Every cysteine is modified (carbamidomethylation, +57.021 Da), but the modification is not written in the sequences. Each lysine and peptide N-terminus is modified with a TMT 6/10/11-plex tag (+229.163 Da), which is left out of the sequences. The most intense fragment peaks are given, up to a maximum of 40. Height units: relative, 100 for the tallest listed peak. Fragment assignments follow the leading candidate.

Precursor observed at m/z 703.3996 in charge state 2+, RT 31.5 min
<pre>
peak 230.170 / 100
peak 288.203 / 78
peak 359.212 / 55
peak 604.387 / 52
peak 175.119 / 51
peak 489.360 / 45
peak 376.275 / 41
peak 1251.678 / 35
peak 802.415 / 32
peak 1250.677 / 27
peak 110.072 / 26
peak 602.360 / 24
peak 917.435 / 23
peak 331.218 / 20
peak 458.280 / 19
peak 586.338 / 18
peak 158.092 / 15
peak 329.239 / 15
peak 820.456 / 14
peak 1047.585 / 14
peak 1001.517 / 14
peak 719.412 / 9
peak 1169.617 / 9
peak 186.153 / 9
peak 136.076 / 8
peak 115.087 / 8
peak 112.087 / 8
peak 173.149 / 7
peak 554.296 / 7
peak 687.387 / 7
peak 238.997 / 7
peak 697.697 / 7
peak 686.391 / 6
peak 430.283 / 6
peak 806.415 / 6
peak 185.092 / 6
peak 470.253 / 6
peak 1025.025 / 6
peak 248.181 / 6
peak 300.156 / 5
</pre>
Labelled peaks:
- 376.275: y1 +K
- 489.360: y2 +L
- 604.387: y3 +D
- 719.412: y4 +N[+0.9840]
- 820.456: y5 +T
- 1047.585: y7 +VQ
- 359.212: b1 +E
- 458.280: b2 +V
- 586.338: b3 +Q
- 687.387: b4 +T
- 802.415: b5 +N[+0.9840]
- 917.435: b6 +D
- 331.218: a1
- 430.283: a2
- 230.170: intact tag
Likeliest peptide: EVQTN[+0.9840]DLK
Confidence: near certain, 99%
PTMs: deamidation on N5
Calculated mass: 1404.7866 Da
Error: -1.4 ppm
Bonds covered: 7 of 7
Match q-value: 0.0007

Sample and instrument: The sample was prepared from Rattus norvegicus. The digestion used trypsin. Data were collected with HCD fragmentation on Q Exactive.